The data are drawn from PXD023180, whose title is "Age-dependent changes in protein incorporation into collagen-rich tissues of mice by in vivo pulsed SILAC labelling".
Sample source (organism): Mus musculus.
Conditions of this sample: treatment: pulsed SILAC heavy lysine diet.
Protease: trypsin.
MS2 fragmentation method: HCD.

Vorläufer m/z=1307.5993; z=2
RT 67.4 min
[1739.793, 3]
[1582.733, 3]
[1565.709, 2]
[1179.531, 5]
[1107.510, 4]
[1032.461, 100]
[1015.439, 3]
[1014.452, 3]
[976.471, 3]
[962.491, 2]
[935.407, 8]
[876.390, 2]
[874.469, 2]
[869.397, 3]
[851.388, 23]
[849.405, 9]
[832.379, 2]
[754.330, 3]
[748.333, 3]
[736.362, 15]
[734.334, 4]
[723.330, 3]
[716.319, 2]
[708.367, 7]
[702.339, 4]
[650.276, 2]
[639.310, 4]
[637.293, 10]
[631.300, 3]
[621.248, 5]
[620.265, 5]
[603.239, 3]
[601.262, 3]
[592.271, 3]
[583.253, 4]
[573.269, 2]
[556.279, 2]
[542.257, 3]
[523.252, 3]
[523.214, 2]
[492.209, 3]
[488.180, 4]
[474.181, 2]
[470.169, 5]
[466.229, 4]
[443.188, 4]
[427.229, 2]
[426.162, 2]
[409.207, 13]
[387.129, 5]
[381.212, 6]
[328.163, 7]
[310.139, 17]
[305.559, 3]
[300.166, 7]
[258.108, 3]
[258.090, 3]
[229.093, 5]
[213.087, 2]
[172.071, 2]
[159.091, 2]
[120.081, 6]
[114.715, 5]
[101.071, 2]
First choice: FSQEEIKNMWAAFPPDVGGNVDY (90%)
Modifications: none | Elemental formula: C119H168N28O37S | Theoretical neutral mass: 2613.1846 Da | Share of listed intensity explained: 57% | Bonds covered: 9 of 22 | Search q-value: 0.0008 | Termini: one end was not made by the enzyme | Residues the ladder does not order: F1-E4, K7-N8, W10-A12, P15-D16, V17-Y23
Annotation: y10 at 1032.461, internal PPD at 310.139, internal PPDV at 409.207, y9 at 935.407, internal VGGN at 328.163, imm(F) at 120.081, b5 at 621.248, internal GGN at 229.093, y11 at 1179.531, b6 at 734.334, b9 at 1107.510, internal PPDVG at 466.229, b13 at 1582.733, internal QE at 258.108, internal PPDVGG at 523.252, b8 at 976.471, y10-17 at 1015.439, y10-18 at 1014.452, y7 at 723.330, b4 at 492.209, b5-18 at 603.239, internal SQEE at 474.181, imm(Q) at 101.071, internal GN at 172.071, internal PD at 213.087, b13-17 at 1565.709, imm(W) at 159.091, b6-18 at 716.319